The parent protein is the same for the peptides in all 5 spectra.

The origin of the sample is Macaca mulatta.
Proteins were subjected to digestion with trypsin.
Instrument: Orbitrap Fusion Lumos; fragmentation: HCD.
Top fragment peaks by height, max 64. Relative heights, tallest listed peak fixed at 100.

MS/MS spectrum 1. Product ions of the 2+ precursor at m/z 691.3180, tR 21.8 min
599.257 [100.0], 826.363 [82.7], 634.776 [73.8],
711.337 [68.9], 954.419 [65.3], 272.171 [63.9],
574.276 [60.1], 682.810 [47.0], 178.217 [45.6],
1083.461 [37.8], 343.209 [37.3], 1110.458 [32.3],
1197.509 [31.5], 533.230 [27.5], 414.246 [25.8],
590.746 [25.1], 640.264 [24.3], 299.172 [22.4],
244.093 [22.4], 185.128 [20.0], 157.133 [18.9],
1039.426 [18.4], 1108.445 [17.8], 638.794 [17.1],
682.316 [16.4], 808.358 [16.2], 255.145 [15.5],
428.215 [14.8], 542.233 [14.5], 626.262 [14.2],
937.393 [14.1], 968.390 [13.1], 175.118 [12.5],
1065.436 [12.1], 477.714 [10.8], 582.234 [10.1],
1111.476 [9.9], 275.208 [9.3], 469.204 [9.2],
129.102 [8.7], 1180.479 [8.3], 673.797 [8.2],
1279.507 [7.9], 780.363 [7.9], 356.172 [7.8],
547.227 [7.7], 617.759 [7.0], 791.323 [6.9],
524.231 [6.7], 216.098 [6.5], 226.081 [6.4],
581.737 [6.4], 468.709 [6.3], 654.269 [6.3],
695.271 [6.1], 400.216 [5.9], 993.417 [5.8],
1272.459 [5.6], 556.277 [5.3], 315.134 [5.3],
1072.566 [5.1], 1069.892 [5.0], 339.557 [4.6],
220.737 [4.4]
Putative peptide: LANEQDHC[+57.0215]AAPR
Conf.: almost certain
Fragment matches: 175.118: y1 +R | 272.171: y2 +P | 343.209: y3 +A | 414.246: y4 +A | 574.276: y5 +C[+57.0215] | 711.337: y6 +H | 356.172: y6^2 | 826.363: y7 +D | 954.419: y8 +Q | 477.714: y8^2 | 1083.461: y9 +E | 542.233: y9^2 | 1197.509: y10 +N | 599.257: y10^2 | 634.776: y11^2 +A | 185.128: b2 +LA | 299.172: b3 +N | 428.215: b4 +E | 556.277: b5 +Q | 808.358: b7 +DH | 968.390: b8 +C[+57.0215] | 1039.426: b9 +A | 1110.458: b10 +A | 255.145: y2-17 | 937.393: y8-17 | 468.709: y8-18^2 | 469.204: y8-17^2 | 533.230: y9-18^2 | 1180.479: y10-17 | 590.746: y10-17^2 | 626.262: y11-17^2 | 654.269: b6-17 | 547.227: b10-17^2 | 157.133: a2 | 400.216: a4 | 780.363: a7 | 682.316: p-18^2 | 682.810: p-17^2 | 216.098: internal NE-28 | 226.081: internal NE-18 | 244.093: internal NE

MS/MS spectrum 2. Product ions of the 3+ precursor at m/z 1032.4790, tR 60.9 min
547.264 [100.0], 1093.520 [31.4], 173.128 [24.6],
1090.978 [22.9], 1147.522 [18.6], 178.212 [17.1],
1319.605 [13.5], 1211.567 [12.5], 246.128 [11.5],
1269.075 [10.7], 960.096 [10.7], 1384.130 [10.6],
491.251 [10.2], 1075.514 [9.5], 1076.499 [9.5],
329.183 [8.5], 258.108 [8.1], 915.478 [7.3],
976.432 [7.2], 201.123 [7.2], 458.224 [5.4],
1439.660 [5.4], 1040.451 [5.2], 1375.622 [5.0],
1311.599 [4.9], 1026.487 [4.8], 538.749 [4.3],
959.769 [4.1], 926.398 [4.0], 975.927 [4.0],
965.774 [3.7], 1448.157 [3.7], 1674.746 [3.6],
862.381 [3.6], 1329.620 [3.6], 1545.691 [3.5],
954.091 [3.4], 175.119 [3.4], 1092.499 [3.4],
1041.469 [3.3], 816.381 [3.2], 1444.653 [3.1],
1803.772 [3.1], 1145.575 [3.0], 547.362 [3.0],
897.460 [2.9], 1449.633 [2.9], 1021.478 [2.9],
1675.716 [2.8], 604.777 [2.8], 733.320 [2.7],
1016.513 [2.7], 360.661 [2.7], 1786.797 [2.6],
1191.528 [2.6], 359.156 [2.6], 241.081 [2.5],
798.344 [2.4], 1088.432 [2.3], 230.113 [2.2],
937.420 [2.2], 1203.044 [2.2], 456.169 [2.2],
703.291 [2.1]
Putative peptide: SLQETDKITEVQEEQEDPYLNDRC[+57.0215]R
Conf.: almost certain
Fragment matches: 175.119: y1 +R | 491.251: y3 +RC[+57.0215] | 246.128: y3^2 | 360.661: y5^2 +ND | 1093.520: y8 +PYL | 547.264: y8^2 | 604.777: y9^2 +D | 733.320: y11^2 +QE | 926.398: y14^2 +QEE | 975.927: y15^2 +V | 1040.451: y16^2 +E | 1090.978: y17^2 +T | 1147.522: y18^2 +I | 1211.567: y19^2 +K | 1269.075: y20^2 +D | 1319.605: y21^2 +T | 1384.130: y22^2 +E | 1448.157: y23^2 +Q | 965.774: y23^3 | 201.123: b2 +SL | 329.183: b3 +Q | 458.224: b4 +E | 915.478: b8 | 1145.575: b10 +TE | 703.291: y5-17 | 816.381: y6-17 | 1075.514: y8-18 | 1076.499: y8-17 | 538.749: y8-17^2 | 1191.528: y9-17 | 1203.044: y19-17^2 | 1375.622: y22-17^2 | 897.460: b8-18 | 1041.469: b18-18^2 | 173.128: a2 | 230.113: internal QE-28 | 258.108: internal QE | 359.156: internal QET | 976.432: y15^2 isotope

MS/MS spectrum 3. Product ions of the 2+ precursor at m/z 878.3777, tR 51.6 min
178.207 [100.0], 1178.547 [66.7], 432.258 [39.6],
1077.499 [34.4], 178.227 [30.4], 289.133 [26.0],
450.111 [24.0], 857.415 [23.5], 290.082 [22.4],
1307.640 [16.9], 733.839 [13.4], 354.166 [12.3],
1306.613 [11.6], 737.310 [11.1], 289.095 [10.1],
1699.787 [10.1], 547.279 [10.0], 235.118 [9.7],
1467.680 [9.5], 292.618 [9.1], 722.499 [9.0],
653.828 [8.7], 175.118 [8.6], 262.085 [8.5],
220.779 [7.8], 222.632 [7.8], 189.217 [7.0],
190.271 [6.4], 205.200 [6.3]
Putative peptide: C[+57.0215]EC[+57.0215]KTGYYFDGISR
Conf.: almost certain
Fragment matches: 175.118: y1 +R | 432.258: y4 +GIS | 547.279: y5 +D | 857.415: y7 +YF | 1077.499: y9 +GY | 1178.547: y10 +T | 653.828: y11^2 +K | 733.839: y12^2 +C[+57.0215] | 290.082: b2 +C[+57.0215]E | 450.111: b3 +C[+57.0215] | 262.085: a2 | 289.133: internal C[+57.0215]K

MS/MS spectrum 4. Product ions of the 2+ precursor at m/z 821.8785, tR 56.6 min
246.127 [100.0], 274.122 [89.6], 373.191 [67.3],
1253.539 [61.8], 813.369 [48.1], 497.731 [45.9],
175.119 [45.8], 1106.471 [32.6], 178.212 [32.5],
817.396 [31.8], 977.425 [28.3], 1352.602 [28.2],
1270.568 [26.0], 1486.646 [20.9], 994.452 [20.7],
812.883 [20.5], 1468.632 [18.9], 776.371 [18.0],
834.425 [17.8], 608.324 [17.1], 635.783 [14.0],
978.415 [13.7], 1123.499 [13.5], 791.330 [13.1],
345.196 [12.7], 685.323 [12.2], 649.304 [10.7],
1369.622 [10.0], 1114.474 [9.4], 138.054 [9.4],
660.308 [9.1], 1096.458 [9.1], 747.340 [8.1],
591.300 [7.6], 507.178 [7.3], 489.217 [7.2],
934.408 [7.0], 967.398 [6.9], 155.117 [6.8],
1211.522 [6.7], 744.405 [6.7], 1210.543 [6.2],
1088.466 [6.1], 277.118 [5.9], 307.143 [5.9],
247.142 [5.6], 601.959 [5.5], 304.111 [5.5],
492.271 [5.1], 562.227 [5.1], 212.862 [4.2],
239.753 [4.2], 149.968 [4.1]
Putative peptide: C[+57.0215]LVFEC[+57.0215]PENYRR
Conf.: almost certain
Fragment matches: 175.119: y1 +R | 608.324: y4 +NYR | 834.425: y6 +PE | 994.452: y7 +C[+57.0215] | 497.731: y7^2 | 1123.499: y8 +E | 1270.568: y9 +F | 635.783: y9^2 | 1369.622: y10 +V | 685.323: y10^2 | 274.122: b2 +C[+57.0215]L | 373.191: b3 +V | 649.304: b5 +FE | 1468.632: b11 | 591.300: y4-17 | 817.396: y6-17 | 977.425: y7-17 | 489.217: y7-17^2 | 1106.471: y8-17 | 1253.539: y9-17 | 1352.602: y10-17 | 791.330: b6-18 | 246.127: a2 | 345.196: a3 | 812.883: p-18^2 | 813.369: p-17^2 | 247.142: internal VF | 277.118: internal FE | 660.308: internal PENYR

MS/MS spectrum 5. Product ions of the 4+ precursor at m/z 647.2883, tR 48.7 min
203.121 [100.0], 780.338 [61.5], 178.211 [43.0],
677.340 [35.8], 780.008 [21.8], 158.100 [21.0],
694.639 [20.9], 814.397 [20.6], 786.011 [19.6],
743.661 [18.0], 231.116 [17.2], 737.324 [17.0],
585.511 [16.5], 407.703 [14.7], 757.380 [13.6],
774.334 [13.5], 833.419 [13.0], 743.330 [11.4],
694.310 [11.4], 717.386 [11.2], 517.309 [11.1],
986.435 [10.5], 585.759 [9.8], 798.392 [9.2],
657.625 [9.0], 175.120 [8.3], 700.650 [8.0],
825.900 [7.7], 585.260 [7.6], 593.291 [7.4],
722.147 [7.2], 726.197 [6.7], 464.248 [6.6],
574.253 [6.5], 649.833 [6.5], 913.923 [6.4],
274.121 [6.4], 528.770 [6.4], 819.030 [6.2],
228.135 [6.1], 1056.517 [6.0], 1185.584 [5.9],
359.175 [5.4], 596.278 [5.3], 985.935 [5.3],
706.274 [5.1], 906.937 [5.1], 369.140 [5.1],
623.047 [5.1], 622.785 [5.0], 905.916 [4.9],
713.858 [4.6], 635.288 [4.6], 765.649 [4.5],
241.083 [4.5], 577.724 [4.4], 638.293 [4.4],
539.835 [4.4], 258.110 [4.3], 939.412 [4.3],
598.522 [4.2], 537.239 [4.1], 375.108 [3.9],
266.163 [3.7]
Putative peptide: MVQEQC[+57.0215]C[+57.0215]HSQLEELHC[+57.0215]ATGIR
Conf.: almost certain
Fragment matches: 175.120: y1 +R | 517.309: y5 | 677.340: y6 +C[+57.0215] | 814.397: y7 +H | 407.703: y7^2 | 464.248: y8^2 +L | 1056.517: y9 +E | 528.770: y9^2 | 1185.584: y10 +E | 593.291: y10^2 | 649.833: y11^2 +L | 713.858: y12^2 +Q | 757.380: y13^2 +S | 825.900: y14^2 +H | 905.916: y15^2 +C[+57.0215] | 985.935: y16^2 +C[+57.0215] | 657.625: y16^3 | 743.330: y18^3 +EQ | 786.011: y19^3 +Q | 819.030: y20^3 +V | 231.116: b2 +MV | 359.175: b3 +Q | 203.121: a2 | 228.135: internal VQ | 258.110: internal QE | 743.661: y18^3 isotope | 986.435: y16^2 isotope

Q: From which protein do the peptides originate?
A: Fibulin-1 (FBLN1, F6PLV7).

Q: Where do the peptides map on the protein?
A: MVQEQCCHSQLEELHCATGIR (63-83), LANEQDHCAAPR (84-95), SLQETDKITEVQEEQEDPYLNDRCR (157-181), CECKTGYYFDGISR (382-395), CLVFECPENYRR (551-562).

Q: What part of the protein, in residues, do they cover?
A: 84 of the 703 residues, or 12%.